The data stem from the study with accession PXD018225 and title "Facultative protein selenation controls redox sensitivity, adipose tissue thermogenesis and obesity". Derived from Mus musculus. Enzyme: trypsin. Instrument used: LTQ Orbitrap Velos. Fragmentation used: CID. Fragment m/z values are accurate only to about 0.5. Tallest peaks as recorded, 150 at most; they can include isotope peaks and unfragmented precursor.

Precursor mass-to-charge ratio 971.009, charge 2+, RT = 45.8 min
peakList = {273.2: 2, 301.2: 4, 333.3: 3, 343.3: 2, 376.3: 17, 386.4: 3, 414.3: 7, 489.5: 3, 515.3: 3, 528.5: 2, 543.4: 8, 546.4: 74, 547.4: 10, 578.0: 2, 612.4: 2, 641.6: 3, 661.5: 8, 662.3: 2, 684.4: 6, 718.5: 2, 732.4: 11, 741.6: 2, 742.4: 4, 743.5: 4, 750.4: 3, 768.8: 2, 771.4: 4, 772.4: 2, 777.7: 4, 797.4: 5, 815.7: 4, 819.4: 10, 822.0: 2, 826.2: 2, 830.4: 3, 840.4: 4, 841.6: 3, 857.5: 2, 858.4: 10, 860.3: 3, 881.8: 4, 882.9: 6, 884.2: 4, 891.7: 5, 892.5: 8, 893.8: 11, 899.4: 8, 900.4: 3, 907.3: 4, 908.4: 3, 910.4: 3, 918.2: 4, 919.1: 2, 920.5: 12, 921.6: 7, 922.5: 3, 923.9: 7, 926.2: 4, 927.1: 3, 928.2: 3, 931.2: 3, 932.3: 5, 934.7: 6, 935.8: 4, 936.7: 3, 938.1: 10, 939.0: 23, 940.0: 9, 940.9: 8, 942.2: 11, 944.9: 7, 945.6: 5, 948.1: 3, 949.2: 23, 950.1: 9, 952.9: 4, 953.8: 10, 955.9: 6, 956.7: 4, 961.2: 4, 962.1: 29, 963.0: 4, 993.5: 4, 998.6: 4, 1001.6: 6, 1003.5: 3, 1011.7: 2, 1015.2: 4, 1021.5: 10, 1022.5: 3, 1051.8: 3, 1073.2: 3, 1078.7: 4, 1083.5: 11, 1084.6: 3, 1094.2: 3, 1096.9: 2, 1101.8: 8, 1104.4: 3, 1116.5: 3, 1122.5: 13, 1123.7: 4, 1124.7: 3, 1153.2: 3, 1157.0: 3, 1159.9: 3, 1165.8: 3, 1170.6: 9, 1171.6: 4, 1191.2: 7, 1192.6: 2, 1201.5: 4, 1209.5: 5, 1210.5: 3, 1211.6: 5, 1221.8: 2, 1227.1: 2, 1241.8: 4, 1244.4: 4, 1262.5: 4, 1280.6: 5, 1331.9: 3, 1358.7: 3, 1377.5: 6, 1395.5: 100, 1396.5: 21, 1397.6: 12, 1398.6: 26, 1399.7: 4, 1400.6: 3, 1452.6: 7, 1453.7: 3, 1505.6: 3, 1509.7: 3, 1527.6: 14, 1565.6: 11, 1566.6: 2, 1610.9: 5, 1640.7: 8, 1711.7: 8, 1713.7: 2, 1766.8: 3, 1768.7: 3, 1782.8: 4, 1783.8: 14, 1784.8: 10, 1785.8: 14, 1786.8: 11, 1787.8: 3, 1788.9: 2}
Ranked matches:
  (tmt)-AIEC(nem)SYTSADGLK(tmt): 0.99
Chemical formula: C79[13C]8H139N17[15N]2O28S; Intensity explained: 50%; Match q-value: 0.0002; Protein match: 7-dehydrocholesterol reductase (Dhcr7, O88455); Protein's organism: Mus musculus; Neutral mass: 1940.003 Da; Order not fixed by the main ion series: none
Fragment annotation: 273.2 is a1, 301.2 is b1, 376.3 is y1, 414.3 is b2, 515.3 is a3, 543.4 is b3, 546.4 is y3, 547.4 is y3 isotope, 661.5 is y4, 662.3 is y4 isotope, 732.4 is y5, 771.4 is b4, 772.4 is b4 isotope, 819.4 is y6, 830.4 is a5, 840.4 is b5-H2O, 858.4 is b5, 920.5 is y7, 921.6 is y7 isotope, 962.1 is parent-H2O^2+, 1021.5 is b6, 1022.5 is b6 isotope, 1083.5 is y8, 1084.6 is y8 isotope, 1122.5 is b7, 1123.7 is b7 isotope, 1170.6 is y9, 1171.6 is y9 isotope, 1209.5 is b8, 1210.5 is b8 isotope, 1262.5 is b9-H2O, 1280.6 is b9, 1377.5 is b10-H2O, 1395.5 is b10, 1396.5 is b10 isotope, 1398.6 is y10, 1399.7 is y10 isotope, 1452.6 is b11, 1453.7 is b11 isotope, 1509.7 is y11-H2O, 1527.6 is y11, 1565.6 is b12, 1566.6 is b12 isotope, 1640.7 is y12